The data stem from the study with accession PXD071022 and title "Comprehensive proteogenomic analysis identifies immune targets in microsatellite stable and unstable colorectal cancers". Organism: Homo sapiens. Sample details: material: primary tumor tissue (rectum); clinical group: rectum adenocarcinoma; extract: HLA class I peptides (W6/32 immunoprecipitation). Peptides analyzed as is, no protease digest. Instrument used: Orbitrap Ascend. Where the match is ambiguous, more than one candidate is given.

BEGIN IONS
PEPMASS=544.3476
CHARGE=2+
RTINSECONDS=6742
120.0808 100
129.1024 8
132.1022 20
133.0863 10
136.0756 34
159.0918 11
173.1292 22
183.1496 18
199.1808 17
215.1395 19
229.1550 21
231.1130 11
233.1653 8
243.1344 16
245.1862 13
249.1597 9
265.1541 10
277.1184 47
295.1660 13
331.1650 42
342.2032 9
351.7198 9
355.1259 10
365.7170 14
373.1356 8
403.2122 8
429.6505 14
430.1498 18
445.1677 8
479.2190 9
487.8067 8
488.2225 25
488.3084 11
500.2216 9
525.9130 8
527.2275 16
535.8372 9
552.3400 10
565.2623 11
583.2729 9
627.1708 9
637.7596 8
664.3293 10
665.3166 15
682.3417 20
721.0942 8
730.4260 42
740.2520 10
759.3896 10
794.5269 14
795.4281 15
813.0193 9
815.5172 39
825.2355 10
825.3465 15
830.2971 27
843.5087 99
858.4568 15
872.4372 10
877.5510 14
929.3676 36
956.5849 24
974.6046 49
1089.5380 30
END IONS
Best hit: IPSRYLLLL (very high)
Modified residues: none
Chemical formula: C53H90N12O12
Monoisotopic mass: 1086.6801 Da
Share of listed intensity explained: 32%
Backbone bonds with an ion: 5 of 8
Protein match: Proteasome adapter and scaffold protein ECM29 (ECPAS, Q5VYK3)
Organism: Homo sapiens
What each peak is:
132.1022 → y1
245.1862 → y2
877.5510 → y7
974.6046 → y8
487.8067 → y8^2
730.4260 → b6
365.7170 → b6^2
843.5087 → b7
956.5849 → b8
183.1496 → a2
815.5172 → a7
535.8372 → p-17^2
136.0756 → Imm-Y